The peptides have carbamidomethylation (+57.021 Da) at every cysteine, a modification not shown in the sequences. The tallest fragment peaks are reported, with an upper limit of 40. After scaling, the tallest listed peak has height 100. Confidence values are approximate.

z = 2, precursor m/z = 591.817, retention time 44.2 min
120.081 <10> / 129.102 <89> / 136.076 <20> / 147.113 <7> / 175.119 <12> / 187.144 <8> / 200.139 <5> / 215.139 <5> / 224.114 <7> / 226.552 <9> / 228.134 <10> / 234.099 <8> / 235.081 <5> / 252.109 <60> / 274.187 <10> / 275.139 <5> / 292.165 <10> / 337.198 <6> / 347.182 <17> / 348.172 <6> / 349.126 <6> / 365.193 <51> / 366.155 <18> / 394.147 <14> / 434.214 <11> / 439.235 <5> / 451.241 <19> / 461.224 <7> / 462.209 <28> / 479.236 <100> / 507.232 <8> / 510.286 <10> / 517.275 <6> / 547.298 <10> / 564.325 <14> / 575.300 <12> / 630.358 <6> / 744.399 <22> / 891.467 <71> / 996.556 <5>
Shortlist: {"YKFNLNEVR": "confident"}
Modifications: none
Elemental formula: C54H83N15O15
Theoretical neutral mass: 1181.6193 Da
Explained intensity: 26%
Protein: ABC-type dipeptide transport system, periplasmic component (Ferpe_0761, H9UBI5)
Position in protein: 416-424
Order taken from the database: N6-E7
Labelled peaks: 891.467 y(7), 744.399 y(6), 136.076 imm(Y), 175.119 y(1), 274.187 y(2), 510.286 y(8)++, 292.165 b(2), 120.081 imm(F), 630.358 y(5), 517.275 y(4), 275.139 b(2)-NH3, 439.235 b(3)

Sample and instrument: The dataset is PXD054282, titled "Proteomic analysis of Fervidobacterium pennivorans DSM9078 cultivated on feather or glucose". The analysed material came from Fervidobacterium pennivorans DSM 9078. Sample details: strain: DSM 9078; genome: CP003260. The protease used was trypsin. The data come from Orbitrap Exploris 480.